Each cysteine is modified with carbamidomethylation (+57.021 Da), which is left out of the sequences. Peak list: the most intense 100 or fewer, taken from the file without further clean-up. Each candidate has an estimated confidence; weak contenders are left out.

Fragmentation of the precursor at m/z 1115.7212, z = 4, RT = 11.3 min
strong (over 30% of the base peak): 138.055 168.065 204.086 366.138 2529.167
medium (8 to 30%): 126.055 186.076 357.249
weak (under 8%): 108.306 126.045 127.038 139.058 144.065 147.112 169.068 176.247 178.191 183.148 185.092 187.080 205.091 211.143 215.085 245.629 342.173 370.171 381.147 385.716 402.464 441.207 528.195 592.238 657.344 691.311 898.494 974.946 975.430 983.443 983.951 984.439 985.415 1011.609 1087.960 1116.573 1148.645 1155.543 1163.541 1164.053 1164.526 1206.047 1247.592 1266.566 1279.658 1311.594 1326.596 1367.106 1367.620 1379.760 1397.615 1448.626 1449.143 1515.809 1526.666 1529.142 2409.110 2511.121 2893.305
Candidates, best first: {"YGNMTEDHVMHLLQNADPLK with an N-glycan of about 2134 Da, composition not settled": 0.90}
Measured neutral mass: 4458.856 Da
What each peak is: 357.249 y3 | 657.344 y6 | 898.494 y8 | 1148.645 y10 | 1515.809 y13 | 138.055 HexNAc fragment | 144.065 HexNAc fragment | 168.065 HexNAc-2H2O | 186.076 HexNAc-H2O | 204.086 HexNAc | 366.138 HexHexNAc | 528.195 Hex2HexNAc | 1163.541 Y0++ | 2529.167 Y1 | 183.148 PL-CO internal | 211.143 PL internal | 139.058 HexNAc fragment isotope | 169.068 HexNAc-2H2O isotope | 187.080 HexNAc-H2O isotope | 205.091 HexNAc isotope

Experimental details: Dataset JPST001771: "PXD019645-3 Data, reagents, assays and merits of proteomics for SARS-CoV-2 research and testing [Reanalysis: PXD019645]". Proteolysis was carried out with trypsin. MS/MS acquired on Orbitrap Fusion Lumos.